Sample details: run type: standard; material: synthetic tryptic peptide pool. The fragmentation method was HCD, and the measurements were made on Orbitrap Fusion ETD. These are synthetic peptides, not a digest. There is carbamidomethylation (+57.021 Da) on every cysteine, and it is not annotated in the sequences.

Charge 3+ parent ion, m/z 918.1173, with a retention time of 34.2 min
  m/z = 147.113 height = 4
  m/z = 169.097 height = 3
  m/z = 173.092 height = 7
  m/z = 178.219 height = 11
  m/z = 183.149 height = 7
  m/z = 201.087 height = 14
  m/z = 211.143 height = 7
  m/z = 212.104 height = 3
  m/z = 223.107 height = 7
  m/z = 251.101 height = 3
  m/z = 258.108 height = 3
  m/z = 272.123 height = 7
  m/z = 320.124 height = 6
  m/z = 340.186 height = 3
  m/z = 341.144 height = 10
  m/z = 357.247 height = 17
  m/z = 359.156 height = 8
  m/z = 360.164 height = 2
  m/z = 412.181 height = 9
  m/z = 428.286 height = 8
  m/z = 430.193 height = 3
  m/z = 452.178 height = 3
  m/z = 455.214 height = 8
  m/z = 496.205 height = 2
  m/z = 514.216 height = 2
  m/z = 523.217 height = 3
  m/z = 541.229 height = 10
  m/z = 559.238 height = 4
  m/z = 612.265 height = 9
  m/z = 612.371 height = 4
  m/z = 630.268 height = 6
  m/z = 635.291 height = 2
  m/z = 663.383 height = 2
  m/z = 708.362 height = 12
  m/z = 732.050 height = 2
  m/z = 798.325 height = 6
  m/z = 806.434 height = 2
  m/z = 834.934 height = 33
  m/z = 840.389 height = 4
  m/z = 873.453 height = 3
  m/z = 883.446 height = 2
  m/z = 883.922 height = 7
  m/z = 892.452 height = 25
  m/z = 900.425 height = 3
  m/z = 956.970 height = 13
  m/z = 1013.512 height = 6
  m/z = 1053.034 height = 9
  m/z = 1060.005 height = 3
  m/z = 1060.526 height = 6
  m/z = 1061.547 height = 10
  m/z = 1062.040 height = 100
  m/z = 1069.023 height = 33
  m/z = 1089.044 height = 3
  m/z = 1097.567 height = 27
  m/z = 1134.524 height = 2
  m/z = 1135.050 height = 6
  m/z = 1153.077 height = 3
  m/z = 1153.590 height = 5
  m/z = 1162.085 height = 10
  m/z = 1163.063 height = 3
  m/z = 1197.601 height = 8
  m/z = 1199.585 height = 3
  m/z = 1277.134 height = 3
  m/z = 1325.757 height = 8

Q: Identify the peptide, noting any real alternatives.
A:
1) AEGTAEAPLEN[Deamidated]GGGGDSGAGALERGVAPIK [0.98]

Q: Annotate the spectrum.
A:
mz,ion
147.11,y1 +K
357.25,y3 +PI
428.29,y4 +A
1325.76,y14
663.38,y14^2
806.43,y18^2
834.93,y19^2 +G
892.45,y20^2 +N[Deamidated]
956.97,y21^2 +E
1013.51,y22^2 +L
1062.04,y23^2 +P
1097.57,y24^2 +A
1162.09,y25^2 +E
1197.60,y26^2 +A
201.09,b2 +AE
258.11,b3 +G
359.16,b4 +T
430.19,b5 +A
559.24,b6 +E
630.27,b7 +A
883.45,y20-H2O^2
883.92,y20-NH3^2
1053.03,y23-H2O^2
1089.04,y24-NH3^2
1153.08,y25-H2O^2
1153.59,y25-NH3^2
341.14,b4-H2O
412.18,b5-H2O
541.23,b6-H2O
612.27,b7-H2O
173.09,a2
169.10,internal-AP
183.15,internal-PL-CO
211.14,internal-PL
272.12,internal-AEA
340.19,internal-PLE
455.21,internal-PLEN[Deamidated]
360.16,b4 iso1

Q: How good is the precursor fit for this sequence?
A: By calculation the m/z is 918.1177, which means an error of -0.4 ppm.

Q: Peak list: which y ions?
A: y1, y3, y4, y14, y18, y19, y20, y21, y22, y23, y24, y25 and y26.

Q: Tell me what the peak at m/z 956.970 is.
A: The peak at m/z 956.970 is assigned to y21^2, which represents the last 21 residues (ENGGGGDSGAGALERGVAPIK), charge 2+.

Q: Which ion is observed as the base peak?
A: The ion y23^2 gives the peak at m/z 1062.040; it corresponds to the last 23 residues (PLENGGGGDSGAGALERGVAPIK), charge 2+.